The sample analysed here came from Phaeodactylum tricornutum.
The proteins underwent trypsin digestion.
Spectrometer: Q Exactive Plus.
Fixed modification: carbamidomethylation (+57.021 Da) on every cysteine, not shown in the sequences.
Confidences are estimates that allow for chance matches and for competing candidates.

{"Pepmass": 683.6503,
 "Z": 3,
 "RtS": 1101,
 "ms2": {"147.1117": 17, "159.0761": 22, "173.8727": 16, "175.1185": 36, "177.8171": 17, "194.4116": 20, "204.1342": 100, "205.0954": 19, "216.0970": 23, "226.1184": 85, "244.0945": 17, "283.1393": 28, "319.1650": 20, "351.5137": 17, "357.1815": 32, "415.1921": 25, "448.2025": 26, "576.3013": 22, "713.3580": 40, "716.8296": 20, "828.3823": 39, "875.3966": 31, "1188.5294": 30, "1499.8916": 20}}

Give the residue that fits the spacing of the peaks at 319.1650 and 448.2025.
A gap of 129.0375 fits glutamate (E), residue mass 129.0426.

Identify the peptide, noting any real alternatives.
GNKDGFEICTVDHKEDGK (secure, 99%)

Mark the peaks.
147.11: y1 | 204.13: y2 | 205.10: int(GF) | 283.14: b3-NH3 | 319.17: y3 | 357.18: y6 2+ | 415.19: b4 | 448.20: y4 | 576.30: y5 | 713.36: y6 | 828.38: y7 | 875.40: y15 2+ | 1188.53: y10

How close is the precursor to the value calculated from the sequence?
m/z calculated: 683.6496. Resulting error: +1.0 ppm.

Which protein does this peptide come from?
Calcineurin-like phosphoesterase domain-containing protein (PHATRDRAFT_48680, B7G833), residues 322 to 339.